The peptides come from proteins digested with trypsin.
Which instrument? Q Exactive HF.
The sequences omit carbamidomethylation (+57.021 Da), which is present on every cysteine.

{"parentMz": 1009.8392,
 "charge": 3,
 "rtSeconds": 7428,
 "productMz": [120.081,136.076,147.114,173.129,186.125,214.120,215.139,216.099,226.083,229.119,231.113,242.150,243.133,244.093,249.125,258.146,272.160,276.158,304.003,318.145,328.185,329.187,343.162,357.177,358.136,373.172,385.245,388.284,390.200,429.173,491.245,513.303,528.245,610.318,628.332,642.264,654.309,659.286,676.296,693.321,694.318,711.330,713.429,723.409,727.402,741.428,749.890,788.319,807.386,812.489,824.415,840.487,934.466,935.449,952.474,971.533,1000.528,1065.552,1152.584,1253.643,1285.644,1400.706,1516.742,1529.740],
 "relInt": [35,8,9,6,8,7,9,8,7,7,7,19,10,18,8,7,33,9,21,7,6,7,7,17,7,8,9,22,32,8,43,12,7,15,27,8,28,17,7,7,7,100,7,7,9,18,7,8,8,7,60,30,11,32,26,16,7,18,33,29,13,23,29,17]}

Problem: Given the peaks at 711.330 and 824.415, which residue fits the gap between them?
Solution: The gap equals 113.085 and corresponds to leucine or isoleucine (L/I), which has a residue mass of 113.084.

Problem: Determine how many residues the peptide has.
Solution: Residue count: 27.

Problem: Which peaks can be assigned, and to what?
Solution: {"147.114": "y1 +K", "276.158": "y2 +E", "390.200": "y3 +N", "491.245": "y4 +T", "654.309": "y5 +Y", "711.330": "y6 +G", "824.415": "y7 +I", "952.474": "y8 +Q", "1065.552": "y9 +L", "1152.584": "y10 +S", "1253.643": "y11 +T", "1400.706": "y12 +F", "1529.740": "y13 +E", "272.160": "b3 +TGI", "385.245": "b4 +L", "513.303": "b5 +Q", "628.332": "b6 +D", "741.428": "b7 +I", "840.487": "b8 +V", "971.533": "b9 +M", "1285.644": "b12 +ANE", "258.146": "y2-18", "373.172": "y3-17", "693.321": "y6-18", "694.318": "y6-17", "807.386": "y7-17", "934.466": "y8-18", "935.449": "y8-17", "610.318": "b6-18", "723.409": "b7-18", "812.489": "a8", "186.125": "internal NV-28", "214.120": "internal NV", "216.099": "internal TN", "229.119": "internal DI", "231.113": "internal FT-18", "242.150": "internal LQ", "244.093": "internal QD", "249.125": "internal FT", "328.185": "internal DIV", "343.162": "internal ENV", "357.177": "internal LQD", "358.136": "internal NEN", "429.173": "internal ANEN", "120.081": "imm(F)", "136.076": "imm(Y)"}

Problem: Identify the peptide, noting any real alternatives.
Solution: TGILQDIVMANENVEFTSLQIGYTNEK
Reliability: 99%

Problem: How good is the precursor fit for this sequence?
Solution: A theoretical m/z of 1009.8375 puts the error at +1.7 ppm.

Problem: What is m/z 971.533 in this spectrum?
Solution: The ion b9 accounts for m/z 971.533: the first 9 residues (TGILQDIVM), charge 1+.